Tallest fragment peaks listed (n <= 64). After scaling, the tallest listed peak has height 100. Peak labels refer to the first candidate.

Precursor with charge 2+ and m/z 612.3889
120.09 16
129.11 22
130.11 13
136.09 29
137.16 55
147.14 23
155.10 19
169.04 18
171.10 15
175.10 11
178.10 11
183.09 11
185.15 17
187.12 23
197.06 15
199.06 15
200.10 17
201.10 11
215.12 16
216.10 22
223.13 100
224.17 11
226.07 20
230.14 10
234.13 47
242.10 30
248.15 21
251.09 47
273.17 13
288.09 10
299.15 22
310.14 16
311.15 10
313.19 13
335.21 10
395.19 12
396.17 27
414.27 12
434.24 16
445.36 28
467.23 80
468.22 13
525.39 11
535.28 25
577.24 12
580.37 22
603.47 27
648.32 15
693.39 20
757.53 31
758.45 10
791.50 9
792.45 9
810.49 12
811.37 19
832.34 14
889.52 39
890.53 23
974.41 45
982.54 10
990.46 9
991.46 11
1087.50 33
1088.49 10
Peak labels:
137.16: y1-H2O
155.10: y1
216.10: b2-H2O
234.13: b2
242.10: y2
335.21: b3
414.27: b4-H2O
445.36: y8(2+)
467.23: y4
468.22: y4+i
580.37: y5
603.47: precursor-H2O(2+)
693.39: y6
757.53: b7
758.45: b7+i
792.45: y7
889.52: y8
890.53: y8+i
982.54: b9
990.46: y9
1087.50: y10
1088.49: y10+i
Peptide call: K(+8.01)PTPVLLPQSK(+8.01)
Estimated confidence: confident, 99%
Modified residues: a heavy SILAC label on K1 and a heavy SILAC label on K11 | Molecular formula: C44[13C]12H98N10[15N]4O15 | Calculated monoisotopic mass: 1222.7620 Da | Matched intensity: 41% | Backbone bonds with an ion: 9 of 10 | Source protein: Translocation protein SEC63 homolog (SEC63, Q9UGP8) | Taxon: Homo sapiens | Order not fixed by the main ion series: P8-Q9

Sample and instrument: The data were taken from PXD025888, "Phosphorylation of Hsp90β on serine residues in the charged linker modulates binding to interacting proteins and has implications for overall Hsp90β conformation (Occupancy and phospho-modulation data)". Source species: Homo sapiens. The mass spectrometer was Orbitrap Fusion. Expect fragment mass errors of up to 0.5 m/z.